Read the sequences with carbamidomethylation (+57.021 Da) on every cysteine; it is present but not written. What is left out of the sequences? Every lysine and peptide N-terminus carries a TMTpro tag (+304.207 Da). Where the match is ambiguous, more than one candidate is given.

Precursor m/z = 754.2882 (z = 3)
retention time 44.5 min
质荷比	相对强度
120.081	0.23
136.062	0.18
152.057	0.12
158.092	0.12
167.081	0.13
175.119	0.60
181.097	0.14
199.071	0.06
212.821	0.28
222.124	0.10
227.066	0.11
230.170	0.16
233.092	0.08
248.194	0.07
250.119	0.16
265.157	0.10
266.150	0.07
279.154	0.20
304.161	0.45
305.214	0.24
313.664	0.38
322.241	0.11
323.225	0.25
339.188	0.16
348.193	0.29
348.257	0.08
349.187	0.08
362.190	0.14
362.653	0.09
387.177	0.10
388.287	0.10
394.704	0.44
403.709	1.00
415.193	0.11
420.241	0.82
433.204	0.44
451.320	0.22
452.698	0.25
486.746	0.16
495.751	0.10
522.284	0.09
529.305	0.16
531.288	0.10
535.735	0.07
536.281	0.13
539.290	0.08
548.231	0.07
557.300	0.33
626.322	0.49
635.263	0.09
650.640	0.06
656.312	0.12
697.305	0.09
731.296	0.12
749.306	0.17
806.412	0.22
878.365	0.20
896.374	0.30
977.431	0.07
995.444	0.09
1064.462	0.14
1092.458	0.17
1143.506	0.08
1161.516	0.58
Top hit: DHS[Phospho]PT[Phospho]PS[Phospho]VFNSDEER - 0.99
Mods: phosphorylation on S3, phosphorylation on T5 and phosphorylation on S7
Monoisotopic mass: 2259.8448 Da
Backbone bonds with an ion: 11 of 14
Taxon: Mus musculus
Measured neutral mass: 2259.843 Da
Fragment assignments: b(1)+ at 420.241 | y(1)+ at 175.119 | y(10)-H3PO4+ at 1161.516 | b(3)-H3PO4+ at 626.322 | y(2)+ at 304.161 | y(3)+ at 433.204 | b(3)-H3PO4++ at 313.664 | b(2)+ at 557.300 | y(7)+ at 896.374 | b(5)-H3PO4++ at 452.698 | intact tag at 305.214 | imm. F at 120.081 | y(7)-H2O+ at 878.365 | b(2)++ at 279.154 | y(6)+ at 749.306 | a(2)+ at 529.305 | y(9)-H3PO4+ at 1064.462 | b(4)-H3PO4++ at 362.190 | y(1)-NH3+ at 158.092 | y(6)-H2O+ at 731.296 | y(3)-H2O+ at 415.193 | y(8)+ at 995.444 | b(3)++ at 362.653 | y(5)+ at 635.263 | b(2)-H2O+ at 539.290 | y(4)+ at 548.231 | y(8)-H2O+ at 977.431

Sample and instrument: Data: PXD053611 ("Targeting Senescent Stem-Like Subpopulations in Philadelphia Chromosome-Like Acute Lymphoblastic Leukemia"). This one is from Mus musculus. The peptides result from digestion with trypsin. Run on Q Exactive HF, fragmented with HCD.